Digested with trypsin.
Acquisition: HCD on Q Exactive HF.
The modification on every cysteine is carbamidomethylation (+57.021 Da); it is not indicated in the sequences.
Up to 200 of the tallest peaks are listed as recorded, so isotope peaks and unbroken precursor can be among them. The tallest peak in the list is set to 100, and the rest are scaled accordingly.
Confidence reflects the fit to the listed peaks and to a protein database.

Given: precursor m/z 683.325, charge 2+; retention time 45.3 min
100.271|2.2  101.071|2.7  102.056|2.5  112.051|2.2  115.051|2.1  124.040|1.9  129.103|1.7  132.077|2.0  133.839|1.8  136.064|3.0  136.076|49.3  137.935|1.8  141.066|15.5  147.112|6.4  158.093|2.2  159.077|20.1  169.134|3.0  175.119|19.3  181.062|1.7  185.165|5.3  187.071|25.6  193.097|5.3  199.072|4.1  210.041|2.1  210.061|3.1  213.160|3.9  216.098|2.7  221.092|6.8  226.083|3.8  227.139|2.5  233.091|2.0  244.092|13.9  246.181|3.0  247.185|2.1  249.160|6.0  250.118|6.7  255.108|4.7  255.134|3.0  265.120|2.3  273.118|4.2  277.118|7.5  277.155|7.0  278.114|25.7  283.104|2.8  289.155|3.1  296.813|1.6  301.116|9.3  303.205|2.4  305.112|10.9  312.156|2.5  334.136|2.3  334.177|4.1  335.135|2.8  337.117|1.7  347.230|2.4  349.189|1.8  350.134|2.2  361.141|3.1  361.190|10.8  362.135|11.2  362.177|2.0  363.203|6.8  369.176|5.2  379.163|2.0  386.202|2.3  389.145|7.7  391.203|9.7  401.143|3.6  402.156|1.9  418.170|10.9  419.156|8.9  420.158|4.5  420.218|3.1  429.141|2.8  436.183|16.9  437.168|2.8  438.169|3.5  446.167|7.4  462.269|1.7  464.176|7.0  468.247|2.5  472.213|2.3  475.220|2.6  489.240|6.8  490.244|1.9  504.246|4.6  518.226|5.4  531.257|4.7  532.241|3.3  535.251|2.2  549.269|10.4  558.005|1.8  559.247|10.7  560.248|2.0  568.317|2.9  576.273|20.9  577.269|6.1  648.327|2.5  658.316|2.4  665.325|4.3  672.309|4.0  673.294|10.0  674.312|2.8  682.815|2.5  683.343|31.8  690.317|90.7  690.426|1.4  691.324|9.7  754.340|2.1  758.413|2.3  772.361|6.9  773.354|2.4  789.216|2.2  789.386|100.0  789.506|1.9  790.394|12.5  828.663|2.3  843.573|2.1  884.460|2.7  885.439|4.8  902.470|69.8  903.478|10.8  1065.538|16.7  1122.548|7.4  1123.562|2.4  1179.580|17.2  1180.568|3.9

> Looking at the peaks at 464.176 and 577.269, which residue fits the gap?
The step is 113.093; leucine or isoleucine (L/I) has residue mass 113.084 and matches it.

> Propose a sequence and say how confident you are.
GEGGYLVNSQGER (99%)

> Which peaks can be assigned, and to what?
101.071 → imm Q
102.056 → imm E
115.051 → internal-GG
136.076 → imm Y
158.093 → y1-NH3
159.077 → a2
175.119 → y1
185.165 → internal-LV-CO
187.071 → b2
193.097 → internal-GY-CO
213.160 → internal-LV
216.098 → a3
221.092 → internal-GY
226.083 → b3-H2O
244.092 → b3
249.160 → internal-YL-CO
273.118 → a4
277.155 → internal-YL
278.114 → internal-GGY
283.104 → b4-H2O
301.116 → b4
334.177 → internal-GYL
361.190 → y3
436.183 → a5
446.167 → b5-H2O
464.176 → b5
472.213 → y4-NH3
489.240 → y4
490.244 → y4 isotope
549.269 → a6
559.247 → b6-H2O
560.248 → b6-H2O isotope
576.273 → y5
577.269 → b6
658.316 → b7-H2O
672.309 → y6-H2O
673.294 → y6-NH3
674.312 → precursor-H2O++
690.317 → y6
691.324 → y6 isotope
772.361 → b8-H2O
773.354 → b8-NH3
789.386 → y7
790.394 → y7 isotope
884.460 → y8-H2O
885.439 → y8-NH3
902.470 → y8
903.478 → y8 isotope
1065.538 → y9
1122.548 → y10
1179.580 → y11

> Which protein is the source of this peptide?
Succinate dehydrogenase [ubiquinone] flavoprotein subunit, mitochondrial (sdha-2, O44954, Caenorhabditis elegans), residues 287 to 299.

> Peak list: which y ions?
y1, y3, y4, y5, y6, y7, y8, y9, y10 and y11.

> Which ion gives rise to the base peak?
Peak at m/z 789.386, assigned y7: the last 7 residues (VNSQGER), charge 1+.